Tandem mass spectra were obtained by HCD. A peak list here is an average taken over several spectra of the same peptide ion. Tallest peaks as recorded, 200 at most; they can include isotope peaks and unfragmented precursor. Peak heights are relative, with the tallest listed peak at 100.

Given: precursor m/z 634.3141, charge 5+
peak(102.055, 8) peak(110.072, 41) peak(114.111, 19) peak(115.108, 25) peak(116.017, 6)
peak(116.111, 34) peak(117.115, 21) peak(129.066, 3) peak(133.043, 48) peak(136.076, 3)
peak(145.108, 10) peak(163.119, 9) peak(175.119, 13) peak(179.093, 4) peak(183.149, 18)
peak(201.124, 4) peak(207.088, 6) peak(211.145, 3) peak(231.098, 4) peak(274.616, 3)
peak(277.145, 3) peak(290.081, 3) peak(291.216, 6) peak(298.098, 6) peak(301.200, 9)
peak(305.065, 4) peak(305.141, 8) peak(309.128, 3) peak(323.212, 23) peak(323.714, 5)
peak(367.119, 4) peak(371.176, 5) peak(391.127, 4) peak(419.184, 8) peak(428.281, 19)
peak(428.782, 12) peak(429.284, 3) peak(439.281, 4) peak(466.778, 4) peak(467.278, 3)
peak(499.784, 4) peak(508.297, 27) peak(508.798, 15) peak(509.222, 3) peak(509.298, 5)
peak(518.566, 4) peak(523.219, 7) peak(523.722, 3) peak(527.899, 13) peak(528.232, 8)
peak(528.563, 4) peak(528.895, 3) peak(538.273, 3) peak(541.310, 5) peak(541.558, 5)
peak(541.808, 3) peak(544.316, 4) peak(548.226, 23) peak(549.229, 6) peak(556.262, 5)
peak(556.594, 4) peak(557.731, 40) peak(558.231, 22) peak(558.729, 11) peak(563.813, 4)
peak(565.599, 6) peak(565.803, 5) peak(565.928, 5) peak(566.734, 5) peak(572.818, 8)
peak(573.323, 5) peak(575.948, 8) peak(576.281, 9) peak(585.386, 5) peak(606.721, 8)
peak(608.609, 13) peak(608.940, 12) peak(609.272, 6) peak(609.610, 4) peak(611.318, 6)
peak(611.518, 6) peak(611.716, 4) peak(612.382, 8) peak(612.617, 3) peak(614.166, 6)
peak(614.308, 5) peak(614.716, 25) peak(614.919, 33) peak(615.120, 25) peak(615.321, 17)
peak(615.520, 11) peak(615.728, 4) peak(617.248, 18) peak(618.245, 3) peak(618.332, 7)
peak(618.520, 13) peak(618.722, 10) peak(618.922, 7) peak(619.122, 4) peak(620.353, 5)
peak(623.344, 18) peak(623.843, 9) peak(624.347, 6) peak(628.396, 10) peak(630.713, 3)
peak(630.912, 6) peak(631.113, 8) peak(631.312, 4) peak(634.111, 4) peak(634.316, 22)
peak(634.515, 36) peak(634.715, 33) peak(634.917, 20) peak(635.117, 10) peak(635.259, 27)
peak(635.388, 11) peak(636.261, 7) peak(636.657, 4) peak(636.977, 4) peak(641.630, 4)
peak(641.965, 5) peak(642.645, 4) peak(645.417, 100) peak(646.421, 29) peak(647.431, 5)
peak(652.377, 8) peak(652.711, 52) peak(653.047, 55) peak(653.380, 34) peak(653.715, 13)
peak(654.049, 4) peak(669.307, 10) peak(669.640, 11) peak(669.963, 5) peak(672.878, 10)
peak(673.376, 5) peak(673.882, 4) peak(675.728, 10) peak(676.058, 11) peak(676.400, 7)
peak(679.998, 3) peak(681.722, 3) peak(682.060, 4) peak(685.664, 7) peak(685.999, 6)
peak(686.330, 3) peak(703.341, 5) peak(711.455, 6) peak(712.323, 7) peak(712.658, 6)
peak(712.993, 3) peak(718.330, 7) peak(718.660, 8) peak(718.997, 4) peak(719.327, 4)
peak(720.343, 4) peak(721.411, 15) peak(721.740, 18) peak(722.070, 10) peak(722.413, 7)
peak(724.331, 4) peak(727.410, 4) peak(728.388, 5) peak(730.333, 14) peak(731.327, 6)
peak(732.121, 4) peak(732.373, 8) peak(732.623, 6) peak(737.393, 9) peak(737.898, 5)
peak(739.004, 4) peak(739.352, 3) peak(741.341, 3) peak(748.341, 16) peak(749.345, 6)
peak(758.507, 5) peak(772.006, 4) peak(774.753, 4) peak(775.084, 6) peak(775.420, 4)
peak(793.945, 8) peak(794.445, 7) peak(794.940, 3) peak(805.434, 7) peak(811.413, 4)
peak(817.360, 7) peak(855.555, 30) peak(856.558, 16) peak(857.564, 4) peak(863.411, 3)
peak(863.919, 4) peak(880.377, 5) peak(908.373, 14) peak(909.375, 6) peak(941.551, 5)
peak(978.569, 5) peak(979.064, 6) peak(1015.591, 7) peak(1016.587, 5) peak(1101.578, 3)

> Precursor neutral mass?
The neutral mass is 3166.534 Da, from (m/z − 1.00728) × 5.

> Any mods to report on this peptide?
Yes, modified as follows: an iTRAQ 4-plex tag on the N-terminus, carbamidomethylation on C1, carbamidomethylation on C6, phosphorylation on S8, an iTRAQ 4-plex tag on K10, carbamidomethylation on C16 and an iTRAQ 4-plex tag on K21.

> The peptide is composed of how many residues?
The peptide has 22 residues.

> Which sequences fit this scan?
1) [+144.1021]-C[+57.0215]NESLC[+57.0215]HS[+79.9663]PK[+144.1021]IEVTEC[+57.0215]PIPTK[+144.1021]R: 99%

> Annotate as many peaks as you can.
imm E at 102.055; imm H at 110.072; reporter ion at 114.111; reporter ion at 115.108; reporter ion at 116.111; reporter ion at 117.115; imm C(cam) at 133.043; whole tag at 145.108; y_1 at 175.119; internal PI-CO at 183.149; internal SL at 201.124; internal PI at 211.145; internal TE at 231.098; a_1 at 277.145; internal EC[+57.0215] at 290.081; internal C[+57.0215]H at 298.098; internal HS[+79.9663] at 305.065; b_1 at 305.141; y_4(2+) at 323.212; y_4(2+) isotope at 323.714; internal C[+57.0215]PI at 371.176; internal TEC[+57.0215] at 391.127; b_2 at 419.184; y_6(2+) at 428.281; y_6(2+) isotope at 428.782; y_6(2+) 2nd isotope at 429.284; y_7-NH3(2+) at 499.784; y_7(2+) at 508.297; y_7(2+) isotope at 508.798; y_7(2+) 2nd isotope at 509.298; b_7(2+) at 523.219; b_7(2+) isotope at 523.722; b_10(3+) at 527.899; b_10(3+) isotope at 528.232; b_10(3+) 2nd isotope at 528.563; b_10(3+) 3rd isotope at 528.895; b_3 at 548.226; b_3 isotope at 549.229; b_8-H3PO4(2+) at 557.731; b_8-H3PO4(2+) isotope at 558.231; b_8-H3PO4(2+) 2nd isotope at 558.729; y_8-H2O(2+) at 563.813; b_11(3+) at 565.599; b_11(3+) isotope at 565.928; y_8(2+) at 572.818; y_8(2+) isotope at 573.323; b_8(2+) at 606.721; b_12(3+) at 608.609; b_12(3+) isotope at 608.940; b_12(3+) 2nd isotope at 609.272; b_12(3+) 3rd isotope at 609.610; internal PK[+144.1021]IE at 612.382; p-H3PO4(5+) at 614.716; p-H3PO4(5+) isotope at 614.919; p-H3PO4(5+) 2nd isotope at 615.120; p-H3PO4(5+) 3rd isotope at 615.321; b_4-H2O at 617.248; b_4-H2O isotope at 618.245; y_9(2+) at 623.344; y_9(2+) isotope at 623.843; y_9(2+) 2nd isotope at 624.347; y_4-NH3 at 628.396; p-H2O(5+) at 630.713; p-NH3(5+) at 630.912; p-NH3(5+) isotope at 631.113; p-NH3(5+) 2nd isotope at 631.312; p(5+) at 634.316; p(5+) isotope at 634.515; p(5+) 2nd isotope at 634.715; p(5+) 3rd isotope at 634.917; b_13(3+) at 641.630; b_13(3+) isotope at 641.965; y_4 at 645.417; y_4 isotope at 646.421; y_4 2nd isotope at 647.431; y_14(3+) at 652.711; y_14(3+) isotope at 653.047; y_14(3+) 2nd isotope at 653.380; y_14(3+) 3rd isotope at 653.715; y_10(2+) at 672.878; y_10(2+) isotope at 673.376; y_10(2+) 2nd isotope at 673.882; internal PK[+144.1021]IEV at 711.455; b_15(3+) at 718.330; b_15(3+) isotope at 718.660; b_15(3+) 2nd isotope at 718.997; b_15(3+) 3rd isotope at 719.327; a_5 at 720.343; y_11-H2O(2+) at 728.388; b_5-H2O at 730.333; b_5-H2O isotope at 731.327; y_11(2+) at 737.393; y_11(2+) isotope at 737.898; b_5 at 748.341; b_5 isotope at 749.345; y_5 at 758.507; y_12(2+) at 793.945; y_12(2+) isotope at 794.445; y_12(2+) 2nd isotope at 794.940; y_6 at 855.555; y_6 isotope at 856.558; y_6 2nd isotope at 857.564; b_12-H3PO4(2+) at 863.411; b_12-H3PO4(2+) isotope at 863.919; a_6 at 880.377; b_6 at 908.373; b_6 isotope at 909.375; y_14(2+) at 978.569; y_14(2+) isotope at 979.064; y_7 at 1015.591; y_7 isotope at 1016.587